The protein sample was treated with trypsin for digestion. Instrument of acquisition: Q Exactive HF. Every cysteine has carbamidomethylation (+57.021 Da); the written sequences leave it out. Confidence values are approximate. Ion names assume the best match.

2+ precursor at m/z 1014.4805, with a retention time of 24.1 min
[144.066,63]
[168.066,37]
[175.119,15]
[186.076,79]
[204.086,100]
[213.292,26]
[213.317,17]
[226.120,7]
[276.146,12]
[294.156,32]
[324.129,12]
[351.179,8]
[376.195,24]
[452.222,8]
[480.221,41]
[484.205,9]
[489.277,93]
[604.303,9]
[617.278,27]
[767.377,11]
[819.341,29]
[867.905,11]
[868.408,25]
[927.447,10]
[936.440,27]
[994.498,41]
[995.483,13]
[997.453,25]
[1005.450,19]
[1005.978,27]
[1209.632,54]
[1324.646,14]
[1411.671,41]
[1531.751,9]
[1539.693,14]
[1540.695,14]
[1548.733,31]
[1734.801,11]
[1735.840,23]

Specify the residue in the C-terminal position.
R, arginine.

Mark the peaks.
175.119  y1+
376.195  y3+
489.277  y4+
604.303  y5+
767.377  y6+
994.498  y9+
1209.632  y11+
1324.646  y12+
1411.671  y13+
1548.733  y14+
1734.801  y16+
867.905  y16++
936.440  y17++
294.156  b3+
351.179  b4+
480.221  b5+
617.278  b6+
819.341  b8+
1539.693  b15+
927.447  y17-H2O++
276.146  b3-H2O+
452.222  a5+
1005.978  precursor-NH3++
324.129  HGE internal
1540.695  b15+ iso1

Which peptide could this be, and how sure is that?
GVHGEHSDSKGGIYDISNR (almost certain, 99%)

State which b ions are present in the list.
b3, b4, b5, b6, b8 and b15.